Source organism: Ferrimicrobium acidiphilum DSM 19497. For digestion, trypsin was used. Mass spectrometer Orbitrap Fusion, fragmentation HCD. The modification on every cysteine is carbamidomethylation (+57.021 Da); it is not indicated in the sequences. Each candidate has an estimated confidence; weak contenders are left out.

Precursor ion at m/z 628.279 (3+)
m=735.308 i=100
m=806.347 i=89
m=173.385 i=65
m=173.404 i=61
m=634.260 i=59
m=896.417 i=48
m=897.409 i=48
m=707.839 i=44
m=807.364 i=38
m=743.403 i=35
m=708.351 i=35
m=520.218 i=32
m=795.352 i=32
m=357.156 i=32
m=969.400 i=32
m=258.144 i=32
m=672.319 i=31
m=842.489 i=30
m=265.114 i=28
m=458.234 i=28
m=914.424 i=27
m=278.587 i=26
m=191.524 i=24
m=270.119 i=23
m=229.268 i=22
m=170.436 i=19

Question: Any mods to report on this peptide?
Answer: No modifications to list.

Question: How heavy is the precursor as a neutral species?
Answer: Evaluating 3 × (m/z − 1.00728) gives 1881.815 Da.

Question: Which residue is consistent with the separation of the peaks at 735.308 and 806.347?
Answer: The spacing of 71.039 matches alanine (A), whose residue mass is 71.037.

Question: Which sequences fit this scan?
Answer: SGLQYTYTYATNYSHN (firm, 99%)

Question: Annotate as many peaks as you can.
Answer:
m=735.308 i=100 [y6]
m=806.347 i=89 [y7]
m=173.385 i=65 [n/a]
m=173.404 i=61 [n/a]
m=634.260 i=59 [y5]
m=896.417 i=48 [b8-18]
m=897.409 i=48 [b8-17]
m=707.839 i=44 [n/a]
m=807.364 i=38 [n/a]
m=743.403 i=35 [n/a]
m=708.351 i=35 [n/a]
m=520.218 i=32 [y4]
m=795.352 i=32 [b7-18]
m=357.156 i=32 [y3]
m=969.400 i=32 [y8]
m=258.144 i=32 [b3]
m=672.319 i=31 [n/a]
m=842.489 i=30 [n/a]
m=265.114 i=28 [n/a]
m=458.234 i=28 [n/a]
m=914.424 i=27 [b8]
m=278.587 i=26 [n/a]
m=191.524 i=24 [n/a]
m=270.119 i=23 [y2]
m=229.268 i=22 [n/a]
m=170.436 i=19 [n/a]

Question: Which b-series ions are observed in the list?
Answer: b3 and b8.

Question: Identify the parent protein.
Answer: Leucine-specific-binding protein (livK, A0A0D8FQH3), residues 289 to 304.

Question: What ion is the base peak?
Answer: The annotation at m/z 735.308 is y6, which stands for the last 6 residues (TNYSHN), charge 1+.

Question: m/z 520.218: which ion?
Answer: That's y4 at m/z 520.218, in other words the last 4 residues (YSHN), charge 1+.